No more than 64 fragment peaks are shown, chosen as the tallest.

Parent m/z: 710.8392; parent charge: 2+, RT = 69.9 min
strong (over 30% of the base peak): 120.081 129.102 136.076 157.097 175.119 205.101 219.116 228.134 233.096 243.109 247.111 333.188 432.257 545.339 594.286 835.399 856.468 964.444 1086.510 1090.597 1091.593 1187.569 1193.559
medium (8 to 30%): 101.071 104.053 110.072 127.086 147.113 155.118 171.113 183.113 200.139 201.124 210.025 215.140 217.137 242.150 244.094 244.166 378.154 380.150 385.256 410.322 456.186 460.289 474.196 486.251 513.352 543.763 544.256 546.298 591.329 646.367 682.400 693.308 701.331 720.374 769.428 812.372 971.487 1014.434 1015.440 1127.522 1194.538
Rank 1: LNTQEDEMTALR
How sure: 0.99
Mods: none | Calculated mass: 1419.6664 Da | Mass error: -1.8 ppm | Backbone bonds with an ion: 7 of 11 | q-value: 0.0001 | Stretches of unproven order: L1-N2, T3-Q4, T9-L11
Ions assigned: 964.44 is y8 | 175.12 is y1 | 228.13 is b2 | 835.40 is y7 | 1193.56 is y10 | 101.07 is imm. Q | 591.33 is y5 | 720.37 is y6 | 104.05 is imm. M | 200.14 is a2 | 460.29 is y4

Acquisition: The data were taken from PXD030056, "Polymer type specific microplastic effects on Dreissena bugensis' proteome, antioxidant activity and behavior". Sample source (organism): Dreissena rostriformis bugensis. Recorded for this sample: material: digestive gland. The protease used was trypsin. Which instrument? Q Exactive HF-X.